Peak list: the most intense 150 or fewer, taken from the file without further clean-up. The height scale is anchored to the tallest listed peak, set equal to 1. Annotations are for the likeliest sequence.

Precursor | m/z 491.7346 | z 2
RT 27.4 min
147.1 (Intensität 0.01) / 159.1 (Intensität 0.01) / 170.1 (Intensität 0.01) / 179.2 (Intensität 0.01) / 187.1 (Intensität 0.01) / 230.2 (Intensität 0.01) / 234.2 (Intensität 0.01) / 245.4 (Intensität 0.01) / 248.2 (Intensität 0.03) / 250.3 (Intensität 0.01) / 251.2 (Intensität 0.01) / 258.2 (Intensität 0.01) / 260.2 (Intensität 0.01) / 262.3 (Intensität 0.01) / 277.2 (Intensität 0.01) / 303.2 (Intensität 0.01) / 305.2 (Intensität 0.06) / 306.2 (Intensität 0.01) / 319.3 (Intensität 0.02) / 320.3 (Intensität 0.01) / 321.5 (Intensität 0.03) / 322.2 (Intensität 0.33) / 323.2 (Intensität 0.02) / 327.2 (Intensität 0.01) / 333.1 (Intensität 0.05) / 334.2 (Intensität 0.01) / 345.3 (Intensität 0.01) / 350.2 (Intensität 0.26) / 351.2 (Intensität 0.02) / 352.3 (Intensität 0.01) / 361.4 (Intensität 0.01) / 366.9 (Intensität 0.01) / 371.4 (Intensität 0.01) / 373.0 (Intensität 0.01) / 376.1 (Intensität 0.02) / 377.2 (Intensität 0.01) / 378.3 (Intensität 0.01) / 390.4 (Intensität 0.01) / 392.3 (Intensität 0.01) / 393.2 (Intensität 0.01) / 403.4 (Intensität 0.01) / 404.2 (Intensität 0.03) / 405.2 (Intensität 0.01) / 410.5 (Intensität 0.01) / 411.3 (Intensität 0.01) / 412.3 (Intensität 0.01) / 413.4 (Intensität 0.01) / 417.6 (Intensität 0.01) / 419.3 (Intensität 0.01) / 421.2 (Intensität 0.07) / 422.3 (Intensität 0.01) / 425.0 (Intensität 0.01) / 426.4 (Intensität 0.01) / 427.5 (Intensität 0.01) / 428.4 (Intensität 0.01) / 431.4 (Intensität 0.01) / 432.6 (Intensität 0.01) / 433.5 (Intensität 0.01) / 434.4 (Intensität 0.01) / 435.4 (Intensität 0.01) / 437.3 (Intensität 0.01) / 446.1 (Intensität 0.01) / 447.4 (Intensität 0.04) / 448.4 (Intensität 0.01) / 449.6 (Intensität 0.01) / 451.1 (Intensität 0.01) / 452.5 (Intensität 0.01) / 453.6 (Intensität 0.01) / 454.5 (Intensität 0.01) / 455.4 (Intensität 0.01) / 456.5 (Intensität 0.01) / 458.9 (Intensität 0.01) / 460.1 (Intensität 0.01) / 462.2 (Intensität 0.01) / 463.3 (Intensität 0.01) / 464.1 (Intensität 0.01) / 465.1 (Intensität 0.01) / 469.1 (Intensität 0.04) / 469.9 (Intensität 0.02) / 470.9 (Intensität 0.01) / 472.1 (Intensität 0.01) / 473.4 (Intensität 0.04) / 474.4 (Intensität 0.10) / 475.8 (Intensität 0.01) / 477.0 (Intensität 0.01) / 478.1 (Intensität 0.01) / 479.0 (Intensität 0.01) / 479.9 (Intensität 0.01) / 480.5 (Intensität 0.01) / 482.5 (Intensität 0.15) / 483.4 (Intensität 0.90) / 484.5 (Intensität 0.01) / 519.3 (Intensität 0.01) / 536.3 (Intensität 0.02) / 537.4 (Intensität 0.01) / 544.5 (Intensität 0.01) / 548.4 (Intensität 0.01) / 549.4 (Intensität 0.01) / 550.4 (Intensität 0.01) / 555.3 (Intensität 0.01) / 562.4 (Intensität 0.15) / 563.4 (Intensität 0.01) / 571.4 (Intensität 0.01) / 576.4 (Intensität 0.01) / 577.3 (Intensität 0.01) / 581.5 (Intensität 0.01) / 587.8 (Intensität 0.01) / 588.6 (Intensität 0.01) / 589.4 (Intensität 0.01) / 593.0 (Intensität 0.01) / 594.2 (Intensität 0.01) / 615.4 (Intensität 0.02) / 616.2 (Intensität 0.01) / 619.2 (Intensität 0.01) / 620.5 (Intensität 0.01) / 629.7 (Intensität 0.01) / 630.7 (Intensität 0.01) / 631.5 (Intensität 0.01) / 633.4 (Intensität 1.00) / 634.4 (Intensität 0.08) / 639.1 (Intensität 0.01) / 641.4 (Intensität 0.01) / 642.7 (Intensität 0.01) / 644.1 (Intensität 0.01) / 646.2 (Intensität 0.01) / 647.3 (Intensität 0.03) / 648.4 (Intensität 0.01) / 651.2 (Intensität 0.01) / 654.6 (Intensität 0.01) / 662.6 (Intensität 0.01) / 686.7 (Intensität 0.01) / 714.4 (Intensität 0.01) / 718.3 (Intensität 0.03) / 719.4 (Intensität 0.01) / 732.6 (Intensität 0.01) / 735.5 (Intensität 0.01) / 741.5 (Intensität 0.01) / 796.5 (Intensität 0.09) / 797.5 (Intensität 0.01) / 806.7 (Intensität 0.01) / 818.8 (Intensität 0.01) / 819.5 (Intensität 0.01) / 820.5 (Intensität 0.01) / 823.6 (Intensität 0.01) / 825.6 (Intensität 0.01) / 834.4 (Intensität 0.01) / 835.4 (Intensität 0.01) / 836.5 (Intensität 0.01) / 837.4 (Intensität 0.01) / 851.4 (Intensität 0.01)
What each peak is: 248.2 [y2 +TK], 319.3 [y3 +A], 447.4 [y5 +GA], 562.4 [y6 +N(deam)], 633.4 [y7 +A], 796.5 [y8 +Y], 350.2 [b2 +WY], 421.2 [b3 +A], 333.1 [b2-NH3], 404.2 [b3-NH3], 647.3 [b6-NH3], 718.3 [b7-NH3], 322.2 [a2], 482.5 [precursor-H2O++], 351.2 [b2 iso1], 405.2 [b3-NH3 iso1], 422.3 [b3 iso1], 448.4 [y5 iso1], 563.4 [y6 iso1], 634.4 [y7 iso1], 648.4 [b6-NH3 iso1], 719.4 [b7-NH3 iso1], 797.5 [y8 iso1]
Best candidate: WYAN(deam)GAATK
Estimated confidence: 99%
Modifications: deamidation on N4 | Calculated mass: 981.4556 Da | Matched intensity: 55% | Cleavages seen: 6 of 8 | Protein match: Condensation domain-containing protein (SAMN02745229_02180, A0A1M5ZDZ8) | Residues: 394-402 | Species: Butyrivibrio fibrisolvens | Order taken from the database: G5-A6, T8-K9

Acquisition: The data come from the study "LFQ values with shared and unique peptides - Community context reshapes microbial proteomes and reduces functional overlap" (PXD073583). Cleavage enzyme: trypsin. The fragments were produced by CID. MS2 resolution: low (0.5 m/z tolerance).